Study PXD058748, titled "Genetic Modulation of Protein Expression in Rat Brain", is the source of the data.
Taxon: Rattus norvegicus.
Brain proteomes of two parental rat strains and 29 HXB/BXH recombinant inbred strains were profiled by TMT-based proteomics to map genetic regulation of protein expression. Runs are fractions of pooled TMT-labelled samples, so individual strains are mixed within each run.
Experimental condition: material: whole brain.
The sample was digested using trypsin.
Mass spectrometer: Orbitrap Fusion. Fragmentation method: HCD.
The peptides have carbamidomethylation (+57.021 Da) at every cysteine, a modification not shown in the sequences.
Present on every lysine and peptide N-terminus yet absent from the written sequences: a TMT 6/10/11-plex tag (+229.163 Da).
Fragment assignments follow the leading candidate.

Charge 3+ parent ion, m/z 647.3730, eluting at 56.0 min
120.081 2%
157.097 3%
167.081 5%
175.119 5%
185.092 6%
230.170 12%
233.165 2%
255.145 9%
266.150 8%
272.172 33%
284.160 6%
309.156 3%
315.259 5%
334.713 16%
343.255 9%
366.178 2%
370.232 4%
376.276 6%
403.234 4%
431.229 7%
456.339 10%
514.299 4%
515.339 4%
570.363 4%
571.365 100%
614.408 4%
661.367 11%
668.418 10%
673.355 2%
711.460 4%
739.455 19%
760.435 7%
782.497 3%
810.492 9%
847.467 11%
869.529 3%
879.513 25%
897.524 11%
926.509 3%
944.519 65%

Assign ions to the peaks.
120.081 is immonium F, 157.097 is int(PS-CO), 167.081 is int(PS-H2O), 175.119 is y1, 185.092 is int(PS), 230.170 is intact tag, 255.145 is y2-NH3, 266.150 is int(SVP-H2O), 272.172 is y2, 284.160 is int(SVP), 315.259 is a1, 343.255 is b1, 431.229 is int(PSVF), 456.339 is b2, 514.299 is y4, 571.365 is b3, 661.367 is y5, 668.418 is b4, 673.355 is int(PSVFIE), 711.460 is a5, 739.455 is b5, 760.435 is y6, 782.497 is a6, 810.492 is b6, 847.467 is y7, 869.529 is a7, 879.513 is b7-H2O, 897.524 is b7, 926.509 is y8-H2O, 944.519 is y8

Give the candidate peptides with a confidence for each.
ILDPAASVPSVFIEPR, near certain, 99%

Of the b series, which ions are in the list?
b1, b2, b3, b4, b5, b6 and b7.

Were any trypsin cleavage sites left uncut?
There are none.

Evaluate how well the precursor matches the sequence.
Expected m/z 647.3733; deviation -0.5 ppm.